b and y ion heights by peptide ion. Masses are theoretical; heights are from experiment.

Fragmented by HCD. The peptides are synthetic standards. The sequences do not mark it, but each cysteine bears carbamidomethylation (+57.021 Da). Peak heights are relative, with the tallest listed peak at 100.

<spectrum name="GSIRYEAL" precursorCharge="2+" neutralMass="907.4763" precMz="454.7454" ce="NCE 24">
<x>777.389 764.430 706.352 651.346 577.309 495.245 414.246 389.198 382.719 353.680 203.139 145.061 132.102</x>
<intensity>100 10 58 9 4 1 7 13 1 5 25 4 47</intensity>
<label>"b7" "y6" "b6" "y5" "b5" "y4" "b4" "b7++" "y6++" "b6++" "y2" "b2" "y1"</label>
</spectrum>

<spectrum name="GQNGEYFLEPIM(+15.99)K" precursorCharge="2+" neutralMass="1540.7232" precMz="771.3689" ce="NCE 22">
<x>1395.625 1356.650 1242.608 1185.586 1056.543 1038.453 909.410 893.480 796.326 746.412 742.858 678.829 649.258 633.328 504.285 486.194 407.232 357.152 300.130 294.148 186.087 147.113</x>
<intensity>6 26 20 13 54 27 11 37 8 28 5 11 7 33 100 10 1 2 8 10 20 9</intensity>
<label>"b12" "y11" "y10" "y9" "y8" "b9" "b8" "y7" "b7" "y6" "y12++" "y11++" "b6" "y5" "y4" "b5" "y3" "b4" "b3" "y2" "b2" "y1"</label>
</spectrum>

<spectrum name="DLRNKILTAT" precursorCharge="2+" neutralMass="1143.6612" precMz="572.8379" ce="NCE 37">
<x>954.573 853.525 740.441 627.357 515.324 513.309 499.262 477.790 427.266 405.234 385.219 370.724 314.182 292.150 229.118 191.103 120.066</x>
<intensity>8 70 98 100 36 28 15 12 23 5 12 52 14 12 6 50 61</intensity>
<label>"b8" "b7" "b6" "b5" "y9++" "b9++" "b4" "b8++" "b7++" "y4" "b3" "b6++" "b5++" "y3" "b2" "y2" "y1"</label>
</spectrum>

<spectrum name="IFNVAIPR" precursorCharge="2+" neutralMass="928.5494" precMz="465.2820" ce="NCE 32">
<x>816.473 669.404 555.361 545.308 474.271 456.293 385.256 375.203 272.172 261.160 175.119</x>
<intensity>30 100 26 1 2 55 12 14 17 19 4</intensity>
<label>"y7" "y6" "y5" "b5" "b4" "y4" "y3" "b3" "y2" "b2" "y1"</label>
</spectrum>

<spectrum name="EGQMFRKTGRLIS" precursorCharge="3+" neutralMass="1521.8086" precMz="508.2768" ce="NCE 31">
<x>774.483 709.390 697.390 668.880 646.388 604.850 545.341 539.330 489.745 465.796 387.745 323.698 315.130 219.134 187.071 106.050</x>
<intensity>6 2 41 29 22 100 17 95 2 30 3 2 5 1 3 9</intensity>
<label>"y7" "b12++" "y12++" "y11++" "y6" "y10++" "y5" "y9++" "b8++" "y8++" "y7++" "y6++" "b3" "y2" "b2" "y1"</label>
</spectrum>